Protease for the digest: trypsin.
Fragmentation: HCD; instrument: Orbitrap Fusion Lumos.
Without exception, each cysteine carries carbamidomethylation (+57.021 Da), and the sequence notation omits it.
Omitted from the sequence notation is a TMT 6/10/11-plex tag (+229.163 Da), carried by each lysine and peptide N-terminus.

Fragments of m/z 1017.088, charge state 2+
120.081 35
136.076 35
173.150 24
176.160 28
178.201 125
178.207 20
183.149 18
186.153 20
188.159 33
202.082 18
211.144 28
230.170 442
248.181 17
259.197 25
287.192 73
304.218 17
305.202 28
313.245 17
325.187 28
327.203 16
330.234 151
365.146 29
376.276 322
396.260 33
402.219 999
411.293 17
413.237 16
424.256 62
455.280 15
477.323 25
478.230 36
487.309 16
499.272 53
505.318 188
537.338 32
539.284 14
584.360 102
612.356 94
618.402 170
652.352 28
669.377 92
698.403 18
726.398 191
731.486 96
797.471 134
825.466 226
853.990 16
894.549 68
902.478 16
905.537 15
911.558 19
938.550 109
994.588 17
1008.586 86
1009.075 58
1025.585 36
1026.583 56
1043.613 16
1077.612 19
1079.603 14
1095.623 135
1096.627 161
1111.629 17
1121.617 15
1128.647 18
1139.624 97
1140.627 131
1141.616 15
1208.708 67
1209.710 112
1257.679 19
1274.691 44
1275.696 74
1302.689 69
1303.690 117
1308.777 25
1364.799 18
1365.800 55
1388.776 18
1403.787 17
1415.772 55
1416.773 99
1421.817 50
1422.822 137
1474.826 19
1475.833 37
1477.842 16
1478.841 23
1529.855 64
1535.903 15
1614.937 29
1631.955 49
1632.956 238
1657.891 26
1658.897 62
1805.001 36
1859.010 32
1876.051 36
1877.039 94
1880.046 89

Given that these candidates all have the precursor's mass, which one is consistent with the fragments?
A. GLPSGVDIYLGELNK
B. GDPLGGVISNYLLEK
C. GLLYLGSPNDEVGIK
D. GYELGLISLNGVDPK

B, i.e. GDPLGGVISNYLLEK. For the b and y ions, the match counts are 4 for A, 24 for B, 3 for C and 3 for D.

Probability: 99%
What each peak is: {"imm Y": 136.08, "PL-CO internal": 183.15, "SN internal": 202.08, "PL internal": 211.14, "intact tag": 230.17, "a1": 259.20, "b1": 287.19, "PLGG internal": 325.19, "LGGV internal": 327.20, "SNY internal": 365.15, "y1": 376.28, "b2": 402.22, "PLGGV internal": 424.26, "ISNY internal": 478.23, "y2-H2O": 487.31, "b3": 499.27, "y2": 505.32, "PLGGVI internal": 537.34, "a4": 584.36, "b4": 612.36, "y3": 618.40, "b5": 669.38, "a6": 698.40, "b6": 726.40, "y4": 731.49, "a7": 797.47, "b7": 825.47, "y5": 894.55, "b8": 938.55, "y6": 1008.59, "b9": 1025.59, "y7-H2O": 1077.61, "y7": 1095.62, "y7 isotope": 1096.63, "a10": 1111.63, "b10-H2O": 1121.62, "b10": 1139.62, "b10 isotope": 1140.63, "y8": 1208.71, "a11": 1274.69, "b11": 1302.69, "y10": 1364.80, "b12": 1415.77, "y11": 1421.82, "y13-NH3": 1614.94, "y13": 1631.96, "b14": 1657.89}